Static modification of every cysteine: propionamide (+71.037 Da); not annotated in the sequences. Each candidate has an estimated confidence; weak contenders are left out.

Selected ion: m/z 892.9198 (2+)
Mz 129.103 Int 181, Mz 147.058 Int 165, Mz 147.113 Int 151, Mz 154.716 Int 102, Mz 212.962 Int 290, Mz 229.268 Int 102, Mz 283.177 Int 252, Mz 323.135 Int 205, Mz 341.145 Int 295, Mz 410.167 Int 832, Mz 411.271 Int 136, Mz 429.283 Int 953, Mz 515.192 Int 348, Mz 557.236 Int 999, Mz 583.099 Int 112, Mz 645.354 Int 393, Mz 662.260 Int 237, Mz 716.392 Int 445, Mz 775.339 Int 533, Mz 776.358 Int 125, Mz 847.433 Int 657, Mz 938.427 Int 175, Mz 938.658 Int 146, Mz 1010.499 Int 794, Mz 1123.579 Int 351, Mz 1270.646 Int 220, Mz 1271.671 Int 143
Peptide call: [Gln->pyro-Glu]-QTQCFLYMASEPGKK
ID confidence: almost certain, 99%
Not ruled out: none
Modified residues: cyclisation to pyroglutamate on the N-terminus; Molecular formula: C79H121N19O24S2; Error: -1.3 ppm; Matched intensity: 66%; Bond coverage: 9 of 14; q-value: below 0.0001
Assignments:
Mz 129.103 Int 181 (y1-H2O), Mz 147.058 Int 165 (?), Mz 147.113 Int 151 (y1), Mz 154.716 Int 102 (?), Mz 212.962 Int 290 (?), Mz 229.268 Int 102 (?), Mz 283.177 Int 252 (internal PGK), Mz 323.135 Int 205 (b3-H2O), Mz 341.145 Int 295 (b3), Mz 410.167 Int 832 (?), Mz 411.271 Int 136 (y4-H2O), Mz 429.283 Int 953 (y4), Mz 515.192 Int 348 (b4), Mz 557.236 Int 999 (?), Mz 583.099 Int 112 (?), Mz 645.354 Int 393 (y6), Mz 662.260 Int 237 (b5), Mz 716.392 Int 445 (y7), Mz 775.339 Int 533 (b6), Mz 776.358 Int 125 (?), Mz 847.433 Int 657 (y8), Mz 938.427 Int 175 (?), Mz 938.658 Int 146 (?), Mz 1010.499 Int 794 (y9), Mz 1123.579 Int 351 (y10), Mz 1270.646 Int 220 (y11), Mz 1271.671 Int 143 (?)

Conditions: The origin of the sample is Bos taurus. Sample details: strain: German Holstein; material: kidney cortex and medulla; medium: total mixed ration, 15% crude protein. The proteins underwent trypsin digestion. Instrument | Q Exactive HF.